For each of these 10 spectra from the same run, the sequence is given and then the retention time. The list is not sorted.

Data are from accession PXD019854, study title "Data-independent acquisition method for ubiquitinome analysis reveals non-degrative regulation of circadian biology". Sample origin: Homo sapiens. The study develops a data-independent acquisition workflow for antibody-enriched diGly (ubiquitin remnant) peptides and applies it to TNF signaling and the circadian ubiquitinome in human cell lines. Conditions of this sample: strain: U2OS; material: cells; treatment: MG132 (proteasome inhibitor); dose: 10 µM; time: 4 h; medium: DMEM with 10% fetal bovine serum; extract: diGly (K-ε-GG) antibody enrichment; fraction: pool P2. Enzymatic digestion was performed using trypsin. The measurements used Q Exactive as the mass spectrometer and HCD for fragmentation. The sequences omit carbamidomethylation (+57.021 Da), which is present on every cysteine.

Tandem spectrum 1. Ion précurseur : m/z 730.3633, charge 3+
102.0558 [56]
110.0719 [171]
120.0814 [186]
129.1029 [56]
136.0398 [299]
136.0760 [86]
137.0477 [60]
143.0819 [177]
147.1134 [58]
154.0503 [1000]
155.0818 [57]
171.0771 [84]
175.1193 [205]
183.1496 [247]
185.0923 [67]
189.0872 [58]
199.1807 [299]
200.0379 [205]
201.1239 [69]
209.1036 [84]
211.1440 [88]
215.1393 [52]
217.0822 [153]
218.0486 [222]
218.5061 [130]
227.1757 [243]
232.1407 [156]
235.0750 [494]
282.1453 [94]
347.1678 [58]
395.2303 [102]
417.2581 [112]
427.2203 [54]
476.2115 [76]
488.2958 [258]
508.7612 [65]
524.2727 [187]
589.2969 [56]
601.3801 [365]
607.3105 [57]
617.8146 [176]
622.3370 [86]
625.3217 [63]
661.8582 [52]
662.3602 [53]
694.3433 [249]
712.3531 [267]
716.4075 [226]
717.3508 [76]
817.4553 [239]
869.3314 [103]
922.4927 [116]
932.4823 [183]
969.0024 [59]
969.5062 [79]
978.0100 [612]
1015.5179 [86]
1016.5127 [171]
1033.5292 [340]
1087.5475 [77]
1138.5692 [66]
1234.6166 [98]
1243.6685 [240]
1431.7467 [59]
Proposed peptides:
#1 SM[+15.9949]PPSLETSPITDTDLAK[+114.0429]R (confident, 99%)
What each peak is: 102.06 -> immonium E | 171.08 -> b2-CH4SO | 175.12 -> y1 | 235.08 -> b2 | 282.15 -> PPS internal | 395.23 -> PPSL internal | 417.26 -> y2 | 427.22 -> PSLE internal | 488.30 -> y3 | 524.27 -> PPSLE internal | 601.38 -> y4 | 622.34 -> y10^2+ | 625.32 -> PPSLET internal | 694.34 -> b7-CH4SO | 716.41 -> y5 | 817.46 -> y6 | 932.48 -> y7 | 969.00 -> y17-H2O^2+ | 969.51 -> y17-NH3^2+ | 978.01 -> y17^2+ | 1015.52 -> y8-H2O | 1016.51 -> y8-NH3 | 1033.53 -> y8 | 1243.67 -> y10 | 1431.75 -> y12
Elution time: 65.5 minutes

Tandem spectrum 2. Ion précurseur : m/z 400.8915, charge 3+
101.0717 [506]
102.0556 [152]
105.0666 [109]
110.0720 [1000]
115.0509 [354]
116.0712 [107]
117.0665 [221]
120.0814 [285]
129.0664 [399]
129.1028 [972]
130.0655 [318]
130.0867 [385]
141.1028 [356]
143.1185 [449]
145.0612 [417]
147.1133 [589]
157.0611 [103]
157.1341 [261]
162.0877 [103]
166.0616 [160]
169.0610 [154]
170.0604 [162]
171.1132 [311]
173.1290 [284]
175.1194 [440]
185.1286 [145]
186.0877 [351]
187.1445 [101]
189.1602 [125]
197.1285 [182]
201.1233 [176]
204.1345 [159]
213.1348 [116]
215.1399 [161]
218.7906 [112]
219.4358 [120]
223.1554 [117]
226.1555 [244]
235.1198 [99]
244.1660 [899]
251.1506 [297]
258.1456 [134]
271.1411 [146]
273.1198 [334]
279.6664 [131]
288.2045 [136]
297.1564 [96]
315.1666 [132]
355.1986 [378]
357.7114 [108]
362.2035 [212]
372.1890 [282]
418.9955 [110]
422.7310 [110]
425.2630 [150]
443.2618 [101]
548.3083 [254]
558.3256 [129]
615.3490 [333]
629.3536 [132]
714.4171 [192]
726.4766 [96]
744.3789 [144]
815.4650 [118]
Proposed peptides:
#1 SGQLTVK[+114.0429]EPK (confident, 99%)
What each peak is: 101.07 -> immonium Q | 102.06 -> immonium E | 117.07 -> a2 | 129.10 -> y1-H2O | 130.09 -> y1-NH3 | 145.06 -> b2 | 147.11 -> y1 | 226.16 -> y2-H2O | 244.17 -> y2 | 273.12 -> b3 | 355.20 -> y3-H2O | 357.71 -> y5^2+ | 443.26 -> TVK[+114.0429] internal | 548.31 -> y9-H2O^2+ | 615.35 -> y4 | 714.42 -> y5 | 815.47 -> y6
Elution time: 22.7 minutes

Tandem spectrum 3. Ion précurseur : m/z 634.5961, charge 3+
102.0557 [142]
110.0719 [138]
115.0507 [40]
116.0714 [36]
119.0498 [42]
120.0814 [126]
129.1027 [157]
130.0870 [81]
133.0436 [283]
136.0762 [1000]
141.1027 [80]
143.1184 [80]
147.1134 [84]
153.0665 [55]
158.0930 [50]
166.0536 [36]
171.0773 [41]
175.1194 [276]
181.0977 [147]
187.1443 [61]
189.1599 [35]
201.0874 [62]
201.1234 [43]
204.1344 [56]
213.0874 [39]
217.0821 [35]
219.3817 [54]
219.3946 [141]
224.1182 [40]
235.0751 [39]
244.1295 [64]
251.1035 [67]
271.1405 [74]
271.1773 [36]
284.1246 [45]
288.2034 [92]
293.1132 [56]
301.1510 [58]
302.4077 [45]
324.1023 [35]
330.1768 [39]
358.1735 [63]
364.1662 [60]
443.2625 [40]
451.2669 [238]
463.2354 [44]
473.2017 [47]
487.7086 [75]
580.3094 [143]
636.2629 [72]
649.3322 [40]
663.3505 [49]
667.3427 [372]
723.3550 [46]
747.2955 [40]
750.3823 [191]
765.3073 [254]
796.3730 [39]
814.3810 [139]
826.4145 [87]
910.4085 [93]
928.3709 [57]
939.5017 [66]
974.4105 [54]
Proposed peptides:
#1 K[+114.0429]DDYEYCM[+15.9949]SEYLR (confident, 99%)
What each peak is: 102.06 -> immonium E | 133.04 -> immonium C(cam) | 136.08 -> immonium Y | 158.09 -> y1-NH3 | 171.08 -> b2-NH3^2+ | 175.12 -> y1 | 217.08 -> SE internal | 235.08 -> M[+15.9949]S internal | 271.18 -> y2-NH3 | 288.20 -> y2 | 293.11 -> YE internal | 324.10 -> YC internal | 330.18 -> a2 | 358.17 -> b2 | 451.27 -> y3 | 473.20 -> b3 | 487.71 -> y7^2+ | 580.31 -> y4 | 636.26 -> b4 | 649.33 -> y5-H2O | 667.34 -> y5 | 747.30 -> b5-H2O | 750.38 -> y6-CH4SO | 765.31 -> b5 | 796.37 -> y6-H2O | 814.38 -> y6 | 910.41 -> y7-CH4SO | 928.37 -> b6 | 974.41 -> y7
Elution time: 44.6 minutes

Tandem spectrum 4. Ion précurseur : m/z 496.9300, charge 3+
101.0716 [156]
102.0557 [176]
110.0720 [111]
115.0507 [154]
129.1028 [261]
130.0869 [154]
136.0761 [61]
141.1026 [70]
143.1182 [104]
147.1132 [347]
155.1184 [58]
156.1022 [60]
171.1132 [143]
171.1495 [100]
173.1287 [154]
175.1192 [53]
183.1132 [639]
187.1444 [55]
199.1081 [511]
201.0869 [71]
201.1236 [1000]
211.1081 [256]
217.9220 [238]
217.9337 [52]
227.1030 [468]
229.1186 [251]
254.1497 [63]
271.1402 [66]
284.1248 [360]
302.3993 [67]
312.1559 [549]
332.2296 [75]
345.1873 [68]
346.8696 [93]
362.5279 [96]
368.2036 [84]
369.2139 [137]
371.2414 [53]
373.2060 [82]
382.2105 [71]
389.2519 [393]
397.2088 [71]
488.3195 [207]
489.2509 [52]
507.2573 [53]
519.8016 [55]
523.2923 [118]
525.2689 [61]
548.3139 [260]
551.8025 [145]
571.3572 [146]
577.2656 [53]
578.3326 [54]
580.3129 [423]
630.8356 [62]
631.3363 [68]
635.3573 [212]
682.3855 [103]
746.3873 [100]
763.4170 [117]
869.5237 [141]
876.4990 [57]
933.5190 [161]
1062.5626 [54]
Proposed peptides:
#1 EVTPEGLQM[+15.9949]VK[+114.0429]K (confident, 99%)
What each peak is: 101.07 -> immonium Q | 102.06 -> a1 | 129.10 -> y1-H2O | 130.09 -> y1-NH3 | 143.12 -> GL-CO internal | 147.11 -> y1 | 171.11 -> GL internal | 199.11 -> TP internal | 201.12 -> a2 | 211.11 -> b2-H2O | 227.10 -> PE internal | 229.12 -> b2 | 284.12 -> PEG internal | 312.16 -> b3-H2O | 371.24 -> y2-H2O | 382.21 -> y5^2+ | 389.25 -> y2 | 397.21 -> PEGL internal | 488.32 -> y3 | 489.25 -> M[+15.9949]VK[+114.0429] internal | 525.27 -> PEGLQ internal | 548.31 -> y9-CH4SO^2+ | 571.36 -> y4-CH4SO | 580.31 -> y9^2+ | 630.84 -> y10^2+ | 631.34 -> y10^2+ isotope | 635.36 -> y4 | 746.39 -> y5-NH3 | 763.42 -> y5 | 869.52 -> y7-CH4SO | 876.50 -> y6 | 933.52 -> y7 | 1062.56 -> y8
Elution time: 37.3 minutes

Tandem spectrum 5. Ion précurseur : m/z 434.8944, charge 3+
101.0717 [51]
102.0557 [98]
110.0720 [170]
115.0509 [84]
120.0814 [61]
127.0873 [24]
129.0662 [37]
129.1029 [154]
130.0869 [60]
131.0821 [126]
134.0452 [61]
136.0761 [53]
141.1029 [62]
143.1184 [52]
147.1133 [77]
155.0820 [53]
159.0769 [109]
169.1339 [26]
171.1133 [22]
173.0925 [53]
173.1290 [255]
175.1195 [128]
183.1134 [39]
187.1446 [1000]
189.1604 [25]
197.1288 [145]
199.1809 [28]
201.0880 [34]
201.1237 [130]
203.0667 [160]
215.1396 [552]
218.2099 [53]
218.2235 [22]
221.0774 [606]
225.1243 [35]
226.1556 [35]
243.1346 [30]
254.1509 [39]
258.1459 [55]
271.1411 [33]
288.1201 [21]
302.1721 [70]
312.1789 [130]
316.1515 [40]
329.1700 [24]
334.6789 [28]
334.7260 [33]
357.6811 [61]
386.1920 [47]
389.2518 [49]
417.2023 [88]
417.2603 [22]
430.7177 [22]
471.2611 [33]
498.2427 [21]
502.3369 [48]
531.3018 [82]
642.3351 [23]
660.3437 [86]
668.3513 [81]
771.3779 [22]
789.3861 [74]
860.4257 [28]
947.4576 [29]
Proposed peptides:
#1 ELLSAEENK[+114.0429]R (confident, 99%)
What each peak is: 102.06 -> a1 | 175.12 -> y1 | 215.14 -> a2 | 225.12 -> b2-H2O | 243.13 -> b2 | 288.12 -> SAE internal | 386.19 -> y5-H2O^2+ | 417.26 -> y2 | 430.72 -> y6^2+ | 531.30 -> y3 | 642.34 -> y4-H2O | 660.34 -> y4 | 771.38 -> y5-H2O | 789.39 -> y5 | 860.43 -> y6 | 947.46 -> y7
Elution time: 24.9 minutes

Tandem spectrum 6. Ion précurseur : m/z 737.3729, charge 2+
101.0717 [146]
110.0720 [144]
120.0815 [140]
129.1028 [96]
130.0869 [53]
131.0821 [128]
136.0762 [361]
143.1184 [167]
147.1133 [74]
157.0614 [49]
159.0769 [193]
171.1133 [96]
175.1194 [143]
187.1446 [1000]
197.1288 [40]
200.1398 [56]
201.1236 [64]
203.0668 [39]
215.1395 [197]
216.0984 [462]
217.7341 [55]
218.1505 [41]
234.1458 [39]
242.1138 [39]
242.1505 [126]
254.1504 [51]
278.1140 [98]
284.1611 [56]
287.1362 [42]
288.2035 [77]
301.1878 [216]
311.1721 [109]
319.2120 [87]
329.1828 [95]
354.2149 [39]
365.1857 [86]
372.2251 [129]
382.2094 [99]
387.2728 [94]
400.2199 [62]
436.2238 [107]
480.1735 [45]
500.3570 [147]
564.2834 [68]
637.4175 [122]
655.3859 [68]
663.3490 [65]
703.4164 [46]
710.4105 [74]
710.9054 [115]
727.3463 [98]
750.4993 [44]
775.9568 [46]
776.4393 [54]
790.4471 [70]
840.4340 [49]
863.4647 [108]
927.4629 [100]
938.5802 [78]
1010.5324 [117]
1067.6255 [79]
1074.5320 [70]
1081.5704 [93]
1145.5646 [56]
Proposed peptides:
#1 SAGLAFSLYQAM[+15.9949]AK (confident, 99%)
What each peak is: 101.07 -> immonium Q | 120.08 -> immonium F | 129.10 -> y1-H2O | 130.09 -> y1-NH3 | 131.08 -> a2 | 136.08 -> immonium Y | 147.11 -> y1 | 159.08 -> b2 | 200.14 -> y2-H2O | 201.12 -> y2-NH3 | 216.10 -> b3 | 218.15 -> y2 | 242.15 -> AGL internal | 301.19 -> a4 | 311.17 -> b4-H2O | 329.18 -> b4 | 365.19 -> y3 | 372.23 -> a5 | 382.21 -> b5-H2O | 400.22 -> b5 | 436.22 -> y4 | 564.28 -> y5 | 663.35 -> y6-CH4SO | 727.35 -> y6 | 840.43 -> y7 | 863.46 -> y8-CH4SO | 927.46 -> y8 | 1010.53 -> y9-CH4SO | 1074.53 -> y9 | 1081.57 -> y10-CH4SO | 1145.56 -> y10
Elution time: 74.4 minutes

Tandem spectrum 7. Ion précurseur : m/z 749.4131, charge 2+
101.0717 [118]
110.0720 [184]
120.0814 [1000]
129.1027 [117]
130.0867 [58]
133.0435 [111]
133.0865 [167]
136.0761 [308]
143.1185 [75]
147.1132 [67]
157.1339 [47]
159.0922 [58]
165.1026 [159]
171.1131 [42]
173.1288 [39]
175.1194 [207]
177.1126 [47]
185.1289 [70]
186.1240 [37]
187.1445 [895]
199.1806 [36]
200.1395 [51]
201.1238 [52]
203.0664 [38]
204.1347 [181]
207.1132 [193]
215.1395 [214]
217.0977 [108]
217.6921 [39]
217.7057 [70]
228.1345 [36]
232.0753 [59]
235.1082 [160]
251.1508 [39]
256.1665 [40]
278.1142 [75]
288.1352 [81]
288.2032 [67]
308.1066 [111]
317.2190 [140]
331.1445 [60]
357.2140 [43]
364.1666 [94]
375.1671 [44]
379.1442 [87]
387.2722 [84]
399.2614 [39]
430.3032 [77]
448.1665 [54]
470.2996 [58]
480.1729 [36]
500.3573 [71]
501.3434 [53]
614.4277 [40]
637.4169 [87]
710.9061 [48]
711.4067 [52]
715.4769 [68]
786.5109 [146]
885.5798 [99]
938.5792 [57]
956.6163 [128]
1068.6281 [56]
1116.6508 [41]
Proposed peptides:
#1 FSFCAVATLALLGK (confident, 99%)
What each peak is: 120.08 -> immonium F | 129.10 -> y1-H2O | 130.09 -> y1-NH3 | 133.04 -> immonium C(cam) | 147.11 -> y1 | 186.12 -> y2-H2O | 204.13 -> y2 | 207.11 -> a2 | 217.10 -> b2-H2O | 235.11 -> b2 | 317.22 -> y3 | 331.14 -> CAV internal | 357.21 -> ATLA internal | 364.17 -> b3-H2O | 379.14 -> FCA internal | 399.26 -> TLAL internal | 430.30 -> y4 | 470.30 -> y10-NH3^2+ | 501.34 -> y5 | 614.43 -> y6 | 715.48 -> y7 | 786.51 -> y8 | 885.58 -> y9 | 956.62 -> y10 | 1116.65 -> y11
Elution time: 101.3 minutes

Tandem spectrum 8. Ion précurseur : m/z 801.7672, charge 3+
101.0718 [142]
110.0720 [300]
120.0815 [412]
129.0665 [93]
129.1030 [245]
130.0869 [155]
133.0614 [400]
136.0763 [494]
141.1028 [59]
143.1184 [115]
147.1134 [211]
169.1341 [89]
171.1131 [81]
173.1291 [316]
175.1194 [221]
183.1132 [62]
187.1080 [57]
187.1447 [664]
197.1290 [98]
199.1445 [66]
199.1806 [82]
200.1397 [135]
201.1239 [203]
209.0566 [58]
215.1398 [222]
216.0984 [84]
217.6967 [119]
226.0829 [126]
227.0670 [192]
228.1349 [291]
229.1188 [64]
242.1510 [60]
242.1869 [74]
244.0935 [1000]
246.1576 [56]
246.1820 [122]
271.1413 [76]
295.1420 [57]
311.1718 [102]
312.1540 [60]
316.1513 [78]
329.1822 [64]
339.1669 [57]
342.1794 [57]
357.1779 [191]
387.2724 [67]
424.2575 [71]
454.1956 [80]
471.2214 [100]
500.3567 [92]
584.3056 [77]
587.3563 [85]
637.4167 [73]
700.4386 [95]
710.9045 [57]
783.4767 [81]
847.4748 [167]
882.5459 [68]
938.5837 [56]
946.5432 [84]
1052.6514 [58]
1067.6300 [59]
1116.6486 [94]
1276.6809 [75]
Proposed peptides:
#1 DQLNITLSK[+114.0429]CGLVM[+15.9949]LNNLVK (confident, 99%)
What each peak is: 101.07 -> immonium Q | 129.10 -> y1-H2O | 130.09 -> y1-NH3 | 147.11 -> y1 | 216.10 -> a2 | 226.08 -> b2-H2O | 227.07 -> b2-NH3 | 244.09 -> b2 | 246.18 -> y2 | 329.18 -> a3 | 339.17 -> b3-H2O | 342.18 -> LNN internal | 357.18 -> b3 | 454.20 -> b4-NH3 | 471.22 -> b4 | 584.31 -> b5 | 587.36 -> y5 | 700.44 -> y6 | 783.48 -> y7-CH4SO | 847.47 -> y7 | 882.55 -> y8-CH4SO | 946.54 -> y8 | 1052.65 -> y10-CH4SO | 1116.65 -> y10 | 1276.68 -> y11
Elution time: 86.8 minutes

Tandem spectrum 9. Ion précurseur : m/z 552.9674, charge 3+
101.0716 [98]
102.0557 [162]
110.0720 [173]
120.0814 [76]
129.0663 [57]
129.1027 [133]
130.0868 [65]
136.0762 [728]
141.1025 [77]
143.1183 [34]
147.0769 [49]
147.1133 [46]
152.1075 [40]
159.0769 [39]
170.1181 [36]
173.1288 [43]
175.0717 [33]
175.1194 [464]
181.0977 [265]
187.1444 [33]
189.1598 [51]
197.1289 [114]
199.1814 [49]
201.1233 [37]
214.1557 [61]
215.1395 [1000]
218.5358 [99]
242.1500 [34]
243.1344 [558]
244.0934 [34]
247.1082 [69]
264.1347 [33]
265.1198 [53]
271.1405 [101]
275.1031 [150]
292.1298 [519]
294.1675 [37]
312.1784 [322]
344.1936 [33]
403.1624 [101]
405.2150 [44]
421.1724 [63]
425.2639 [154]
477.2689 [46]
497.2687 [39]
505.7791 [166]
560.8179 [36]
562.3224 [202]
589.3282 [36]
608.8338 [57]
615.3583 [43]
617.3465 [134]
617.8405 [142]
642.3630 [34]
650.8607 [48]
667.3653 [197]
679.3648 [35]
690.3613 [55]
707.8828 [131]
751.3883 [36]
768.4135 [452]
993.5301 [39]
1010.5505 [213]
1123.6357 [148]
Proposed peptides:
#1 LEYQIK[+114.0429]TNQLHR (confident, 99%)
What each peak is: 101.07 -> immonium Q | 102.06 -> immonium E | 110.07 -> immonium H | 136.08 -> immonium Y | 175.12 -> y1 | 214.16 -> QI-CO internal | 215.14 -> a2 | 242.15 -> QI internal | 243.13 -> b2 | 264.13 -> YQ-CO internal | 292.13 -> YQ internal | 294.17 -> y2-H2O | 312.18 -> y2 | 344.19 -> K[+114.0429]T internal | 403.16 -> EYQ-H2O internal | 405.22 -> YQI internal | 421.17 -> EYQ internal | 425.26 -> y3 | 497.27 -> y7-NH3^2+ | 505.78 -> y7^2+ | 562.32 -> y8^2+ | 617.35 -> y9-H2O^2+ | 617.84 -> y9-NH3^2+ | 667.37 -> y5 | 707.88 -> y10^2+ | 751.39 -> y6-NH3 | 768.41 -> y6 | 993.53 -> y7-NH3 | 1010.55 -> y7 | 1123.64 -> y8
Elution time: 39.0 minutes

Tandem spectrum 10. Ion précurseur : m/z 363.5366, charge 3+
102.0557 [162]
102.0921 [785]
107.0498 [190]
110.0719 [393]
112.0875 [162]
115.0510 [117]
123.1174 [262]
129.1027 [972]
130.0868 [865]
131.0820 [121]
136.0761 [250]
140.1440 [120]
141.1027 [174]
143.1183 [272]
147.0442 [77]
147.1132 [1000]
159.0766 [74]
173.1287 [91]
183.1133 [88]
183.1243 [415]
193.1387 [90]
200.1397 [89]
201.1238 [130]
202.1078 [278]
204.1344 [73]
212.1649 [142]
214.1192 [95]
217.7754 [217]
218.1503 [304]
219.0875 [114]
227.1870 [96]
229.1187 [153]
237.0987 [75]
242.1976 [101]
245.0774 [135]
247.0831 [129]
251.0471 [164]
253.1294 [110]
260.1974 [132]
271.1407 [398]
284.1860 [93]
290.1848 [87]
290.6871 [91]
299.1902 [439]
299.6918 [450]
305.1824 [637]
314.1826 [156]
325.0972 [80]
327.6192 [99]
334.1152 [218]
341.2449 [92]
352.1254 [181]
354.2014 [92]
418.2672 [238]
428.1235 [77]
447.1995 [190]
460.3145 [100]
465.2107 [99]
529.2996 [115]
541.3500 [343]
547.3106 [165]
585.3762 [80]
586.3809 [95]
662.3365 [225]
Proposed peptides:
#1 AK[+114.0429]LDELSAK (confident, 99%)
What each peak is: 102.06 -> immonium E | 129.10 -> y1-H2O | 130.09 -> y1-NH3 | 147.11 -> y1 | 200.14 -> y2-H2O | 201.12 -> y2-NH3 | 218.15 -> y2 | 305.18 -> y3 | 314.18 -> b2 | 418.27 -> y4 | 529.30 -> y5-H2O | 547.31 -> y5 | 662.34 -> y6
Elution time: 26.7 minutes